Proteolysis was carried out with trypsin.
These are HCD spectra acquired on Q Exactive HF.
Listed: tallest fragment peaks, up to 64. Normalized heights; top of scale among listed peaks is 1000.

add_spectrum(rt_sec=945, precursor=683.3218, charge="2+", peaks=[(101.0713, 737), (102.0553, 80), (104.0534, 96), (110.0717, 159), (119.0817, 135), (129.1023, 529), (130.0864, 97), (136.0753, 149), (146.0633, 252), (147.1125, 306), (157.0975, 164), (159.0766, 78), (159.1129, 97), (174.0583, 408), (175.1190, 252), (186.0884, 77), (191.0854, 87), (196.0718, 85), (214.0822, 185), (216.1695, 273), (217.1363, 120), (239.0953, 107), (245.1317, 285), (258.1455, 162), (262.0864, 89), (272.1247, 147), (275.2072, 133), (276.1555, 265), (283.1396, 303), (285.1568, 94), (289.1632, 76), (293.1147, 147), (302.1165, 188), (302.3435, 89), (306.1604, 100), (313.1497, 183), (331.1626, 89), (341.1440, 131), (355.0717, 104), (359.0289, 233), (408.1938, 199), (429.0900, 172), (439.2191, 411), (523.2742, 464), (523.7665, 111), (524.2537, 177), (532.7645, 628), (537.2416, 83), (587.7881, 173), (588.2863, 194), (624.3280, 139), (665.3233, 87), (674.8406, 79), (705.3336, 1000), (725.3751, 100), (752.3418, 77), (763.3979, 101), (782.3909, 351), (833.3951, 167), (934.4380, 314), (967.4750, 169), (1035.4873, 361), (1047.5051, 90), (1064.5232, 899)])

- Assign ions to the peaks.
  y1 +R: 175.1190
y2 +N: 289.1632
y4 +PH: 523.2742
y5 +T: 624.3280
y6 +T: 725.3751
y7 +G: 782.3909
y9 +GQ: 967.4750
y10 +P: 1064.5232
y10^2+: 532.7645
b1 +(+42.01)-M: 174.0583
b2 +Q: 302.1165
y10-NH3: 1047.5051
y10-H2O^2+: 523.7665
y10-NH3^2+: 524.2537
y11-H2O^2+: 587.7881
y11-NH3^2+: 588.2863
a1: 146.0633
internal QPG: 283.1396
immonium Q: 101.0713
immonium M: 104.0534
immonium H: 110.0717

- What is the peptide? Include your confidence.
  (+42.01)-MQPGQGTTPHNR (0.99)

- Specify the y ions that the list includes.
  y1, y2, y4, y5, y6, y7, y9 and y10.

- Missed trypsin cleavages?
  It has none.

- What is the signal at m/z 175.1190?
  Ion y1 is the peak at m/z 175.1190: the last residue (R), charge 1+.

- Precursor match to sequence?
  Using the theoretical m/z of 683.3200, one obtains an error of +2.6 ppm.